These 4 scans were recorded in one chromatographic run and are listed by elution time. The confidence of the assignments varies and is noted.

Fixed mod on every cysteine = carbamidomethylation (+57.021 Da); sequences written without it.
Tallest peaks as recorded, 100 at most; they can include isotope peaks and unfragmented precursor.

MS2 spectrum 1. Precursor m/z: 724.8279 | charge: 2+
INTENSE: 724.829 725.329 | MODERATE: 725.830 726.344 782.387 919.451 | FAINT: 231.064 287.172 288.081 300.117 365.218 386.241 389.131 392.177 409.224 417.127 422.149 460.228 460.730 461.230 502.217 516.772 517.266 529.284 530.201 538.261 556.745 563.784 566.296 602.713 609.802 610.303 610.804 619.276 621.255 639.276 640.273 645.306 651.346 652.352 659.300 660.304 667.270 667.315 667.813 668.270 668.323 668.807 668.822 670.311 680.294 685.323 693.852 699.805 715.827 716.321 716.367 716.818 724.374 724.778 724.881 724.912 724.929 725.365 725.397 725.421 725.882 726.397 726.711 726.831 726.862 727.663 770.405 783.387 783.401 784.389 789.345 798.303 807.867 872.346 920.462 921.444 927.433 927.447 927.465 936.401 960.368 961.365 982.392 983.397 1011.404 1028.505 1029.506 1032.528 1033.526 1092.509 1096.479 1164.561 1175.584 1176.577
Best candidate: DN(+0.98)GELHMIEAYR, probability 0.99
Modifications: deamidation on N2
Monoisotopic mass: 1447.6402 Da
Share of listed intensity explained: 45%
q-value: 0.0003
Interpreted peaks:
* 724.829 = prec^2
* 782.387 = y6
* 919.451 = y7
* 651.346 = y5
* 667.270 = b6
* 538.261 = y4
* 417.127 = b4
* 609.802 = y10^2
* 610.303 = y10^2 isotope
* 652.352 = y5 isotope
* 715.827 = prec-H2O^2
* 460.228 = y7^2
* 530.201 = b5
* 409.224 = y3
* 639.276 = a6
* 667.813 = y11^2 isotope
* 1032.528 = y8
* 920.462 = y7 isotope
* 783.387 = y6 isotope
* 798.303 = b7
* 784.389 = y6 2nd isotope
* 288.081 = b3
* 667.315 = y11^2
* 389.131 = a4
* 668.270 = b6 isotope
* 516.772 = y8^2
* 1033.526 = y8 isotope
* 461.230 = y7^2 2nd isotope
* 502.217 = a5
* 460.730 = y7^2 isotope
* 231.064 = b2
* 610.804 = y10^2 2nd isotope

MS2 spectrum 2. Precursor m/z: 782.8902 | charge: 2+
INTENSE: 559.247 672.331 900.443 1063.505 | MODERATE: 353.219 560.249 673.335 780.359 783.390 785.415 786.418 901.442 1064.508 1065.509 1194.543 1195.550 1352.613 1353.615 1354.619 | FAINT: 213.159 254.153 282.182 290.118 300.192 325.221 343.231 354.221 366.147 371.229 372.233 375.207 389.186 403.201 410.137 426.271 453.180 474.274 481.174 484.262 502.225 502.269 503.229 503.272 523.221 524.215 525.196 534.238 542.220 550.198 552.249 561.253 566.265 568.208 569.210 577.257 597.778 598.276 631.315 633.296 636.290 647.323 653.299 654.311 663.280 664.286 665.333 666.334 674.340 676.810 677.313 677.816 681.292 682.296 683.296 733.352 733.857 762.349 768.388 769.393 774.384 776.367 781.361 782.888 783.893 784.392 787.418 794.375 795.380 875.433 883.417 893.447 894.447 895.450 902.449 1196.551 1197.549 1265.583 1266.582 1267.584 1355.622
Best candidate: VISAMYDLIGET(-18.01)DR, probability 0.55; else VISAMYDLIGE(-18.01)TDR, probability 0.30; else VISAMYDLIGETD(-18.01)R, probability 0.05
Interpreted peaks for the first candidate:
* 559.247 = y5
* 1063.505 = y9
* 900.443 = y8
* 672.331 = y6
* 785.415 = y7
* 1064.508 = y9 isotope
* 1352.613 = y12
* 901.442 = y8 isotope
* 1353.615 = y12 isotope
* 1194.543 = y10
* 560.249 = y5 isotope
* 673.335 = y6 isotope
* 786.418 = y7 isotope
* 353.219 = b4-H2O
* 1065.509 = y9 2nd isotope
* 1354.619 = y12 2nd isotope
* 1195.550 = y10 isotope
* 783.390 = prec^2 isotope
* 780.359 = b7
* 502.225 = y4
* 782.888 = prec^2
* 371.229 = b4
* 282.182 = b3-H2O
* 1265.583 = y11
* 300.192 = b3
* 676.810 = y12^2
* 1266.582 = y11 isotope
* 1196.551 = y10 2nd isotope
* 902.449 = y8 2nd isotope
* 783.893 = prec^2 2nd isotope
* 781.361 = b7 isotope
* 768.388 = y7-NH3
* 542.220 = y5-NH3
* 561.253 = y5 2nd isotope
* 677.313 = y12^2 isotope
* 787.418 = y7 2nd isotope
* 410.137 = MYD internal
* 502.269 = b5
* 1355.622 = y12 3rd isotope
* 453.180 = SAMY internal
* 893.447 = b8
* 403.201 = ISAM internal
* 1267.584 = y11 2nd isotope
* 762.349 = b7-H2O
* 523.221 = MYDL internal
* 674.340 = y6 2nd isotope
* 290.118 = SAM internal
* 633.296 = y11^2
* 503.229 = y4 isotope
* 733.352 = y13^2
* 474.274 = a5
* 484.262 = b5-H2O
* 784.392 = prec^2 3rd isotope
* 647.323 = b6-H2O
* 598.276 = y10^2 isotope
* 875.433 = b8-H2O
* 213.159 = b2
* 665.333 = b6
* 343.231 = a4
* 597.778 = y10^2
* 366.147 = AMY internal
* 503.272 = b5 isotope
* 894.447 = b8 isotope
* 677.816 = y12^2 2nd isotope
* 769.393 = y7-NH3 isotope
* 733.857 = y13^2 isotope
* 883.417 = y8-NH3
* 1197.549 = y10 3rd isotope
* 354.221 = b4-H2O isotope
* 481.174 = AMYD internal
* 372.233 = b4 isotope
* 666.334 = b6 isotope
* 895.450 = b8 2nd isotope

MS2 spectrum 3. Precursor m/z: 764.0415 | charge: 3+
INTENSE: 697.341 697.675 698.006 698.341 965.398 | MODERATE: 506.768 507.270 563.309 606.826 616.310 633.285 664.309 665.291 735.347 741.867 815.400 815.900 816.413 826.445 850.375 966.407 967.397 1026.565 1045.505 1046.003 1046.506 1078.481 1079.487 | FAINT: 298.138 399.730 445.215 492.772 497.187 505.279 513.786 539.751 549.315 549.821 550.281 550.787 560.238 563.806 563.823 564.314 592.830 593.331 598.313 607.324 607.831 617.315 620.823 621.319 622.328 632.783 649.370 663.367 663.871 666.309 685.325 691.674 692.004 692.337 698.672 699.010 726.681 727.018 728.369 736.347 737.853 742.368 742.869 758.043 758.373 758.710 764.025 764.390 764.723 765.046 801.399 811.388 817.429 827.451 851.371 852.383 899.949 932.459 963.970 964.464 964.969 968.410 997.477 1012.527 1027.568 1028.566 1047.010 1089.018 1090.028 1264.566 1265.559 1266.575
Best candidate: no reliable match

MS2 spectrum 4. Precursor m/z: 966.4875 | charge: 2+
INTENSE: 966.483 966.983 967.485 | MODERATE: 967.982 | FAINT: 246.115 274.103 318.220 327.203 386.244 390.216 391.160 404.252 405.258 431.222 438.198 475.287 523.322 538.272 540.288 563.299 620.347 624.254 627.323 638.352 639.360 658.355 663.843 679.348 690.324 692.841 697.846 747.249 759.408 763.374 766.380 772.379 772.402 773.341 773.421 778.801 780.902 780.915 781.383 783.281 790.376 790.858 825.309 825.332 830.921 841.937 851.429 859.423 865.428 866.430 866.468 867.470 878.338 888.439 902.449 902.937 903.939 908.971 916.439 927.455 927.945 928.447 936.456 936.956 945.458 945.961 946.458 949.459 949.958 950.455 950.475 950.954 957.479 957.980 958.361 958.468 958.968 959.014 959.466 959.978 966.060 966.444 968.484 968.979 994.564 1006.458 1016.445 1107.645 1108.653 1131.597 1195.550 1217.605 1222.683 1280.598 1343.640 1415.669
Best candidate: DGTVSLDDLKEVYASLGK with a sodium ion in place of a proton (+21.982 Da) (unlocalised), probability 0.90
Interpreted peaks:
* 966.483 = prec^2
* 966.983 = prec^2 isotope
* 967.485 = prec^2 2nd isotope
* 967.982 = prec^2 3rd isotope
* 638.352 = y6
* 908.971 = y17^2
* 957.479 = prec-H2O^2
* 404.252 = y4
* 475.287 = y5
* 957.980 = prec-H2O^2 isotope
* 866.468 = y8
* 620.347 = y6-H2O
* 1107.645 = y10
* 994.564 = y9
* 1195.550 = b11
* 867.470 = y8 isotope
* 405.258 = y4 isotope
* 825.332 = b8
* 274.103 = b3
* 639.360 = y6 isotope
* 1108.653 = y10 isotope
* 386.244 = y4-H2O
* 1222.683 = y11

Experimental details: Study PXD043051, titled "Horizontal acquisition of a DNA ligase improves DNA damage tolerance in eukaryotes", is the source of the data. The sample originates from Adineta vaga. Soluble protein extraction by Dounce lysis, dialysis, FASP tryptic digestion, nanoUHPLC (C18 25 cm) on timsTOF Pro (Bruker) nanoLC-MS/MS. The peptides result from digestion with trypsin. Instrument: timsTOF Pro.